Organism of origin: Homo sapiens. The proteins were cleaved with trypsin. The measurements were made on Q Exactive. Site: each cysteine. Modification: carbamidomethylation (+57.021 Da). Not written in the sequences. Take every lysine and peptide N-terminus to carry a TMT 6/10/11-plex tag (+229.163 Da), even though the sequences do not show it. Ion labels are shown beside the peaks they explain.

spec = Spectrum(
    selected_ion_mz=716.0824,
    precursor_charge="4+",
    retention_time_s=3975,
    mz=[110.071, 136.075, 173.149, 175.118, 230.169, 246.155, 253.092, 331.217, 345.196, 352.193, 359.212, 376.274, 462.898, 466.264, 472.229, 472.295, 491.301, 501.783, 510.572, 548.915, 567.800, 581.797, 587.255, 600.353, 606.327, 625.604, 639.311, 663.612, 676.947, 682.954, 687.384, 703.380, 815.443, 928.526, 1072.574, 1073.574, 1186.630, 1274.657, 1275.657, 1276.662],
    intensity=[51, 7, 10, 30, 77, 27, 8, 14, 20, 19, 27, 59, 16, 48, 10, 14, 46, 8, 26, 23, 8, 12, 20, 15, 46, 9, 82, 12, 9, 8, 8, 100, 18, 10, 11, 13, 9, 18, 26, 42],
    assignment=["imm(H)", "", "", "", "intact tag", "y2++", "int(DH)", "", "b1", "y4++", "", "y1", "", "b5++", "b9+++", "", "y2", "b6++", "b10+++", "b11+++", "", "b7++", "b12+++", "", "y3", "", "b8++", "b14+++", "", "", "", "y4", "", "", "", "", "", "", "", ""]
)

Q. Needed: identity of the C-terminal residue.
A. Lysine, symbol K.

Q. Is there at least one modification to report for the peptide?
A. No, none to report.

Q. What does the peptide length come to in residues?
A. 20 amino acid residues.

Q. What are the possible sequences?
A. DGKGDACDHDDDNDGIPDDK
Estimated confidence: 99%

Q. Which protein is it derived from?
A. Thrombospondin-1 (THBS1, P07996), residues 888 to 907.

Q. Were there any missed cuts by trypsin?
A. No cut occurred after K3, so the count is 1.

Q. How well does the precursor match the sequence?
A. theoretical_mz=716.0829; error=-0.7 ppm.

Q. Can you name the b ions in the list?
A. b1, b5, b6, b7, b8, b9, b10, b11, b12 and b14.